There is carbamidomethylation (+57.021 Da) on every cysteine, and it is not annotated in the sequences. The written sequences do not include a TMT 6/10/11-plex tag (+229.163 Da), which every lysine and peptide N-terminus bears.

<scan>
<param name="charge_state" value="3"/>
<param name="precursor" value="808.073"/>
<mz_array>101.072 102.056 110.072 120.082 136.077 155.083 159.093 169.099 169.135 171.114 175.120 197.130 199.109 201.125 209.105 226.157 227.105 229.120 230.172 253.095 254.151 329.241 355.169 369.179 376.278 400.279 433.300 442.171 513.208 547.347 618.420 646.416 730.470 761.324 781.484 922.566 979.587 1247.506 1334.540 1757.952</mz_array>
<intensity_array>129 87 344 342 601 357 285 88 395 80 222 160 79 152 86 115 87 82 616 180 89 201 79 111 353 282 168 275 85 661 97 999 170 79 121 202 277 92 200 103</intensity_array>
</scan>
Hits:
1) VAFVYIGPVGDAGWTFAHDNG (prob. 99%)
Mods: only the fixed ones
Molecular formula: C111[13C]4H161N26[15N]O31
Theoretical neutral mass: 2421.1956 Da
Intensity explained: 76%
Bond coverage: 10 of 20
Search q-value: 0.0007
Protein's organism: Cupriavidus necator
Precursor neutral mass: 2421.197 Da
Cleavage: one end was not made by the enzyme
Labelled peaks:
* 110.072 = imm. H
* 120.082 = imm. F
* 136.077 = imm. Y
* 155.083 = internal GP
* 159.093 = imm. W
* 169.135 = internal PV-CO
* 171.114 = internal IG
* 197.130 = internal PV
* 209.105 = internal AH
* 230.172 = cleaved tag
* 253.095 = internal HD
* 254.151 = internal GPV
* 329.241 = b1
* 369.179 = internal PVGD
* 400.279 = b2
* 442.171 = y4
* 513.208 = y5
* 547.347 = b3
* 618.420 = a4
* 646.416 = b4
* 761.324 = y7
* 922.566 = b6
* 979.587 = b7
* 1247.506 = y12

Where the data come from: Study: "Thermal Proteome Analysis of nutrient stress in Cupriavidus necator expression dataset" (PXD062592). The sample under study is from Cupriavidus necator H16. Digested with trypsin. Acquisition instrument: Q Exactive. The software merged each recognised isotope cluster into one peak at charge 1.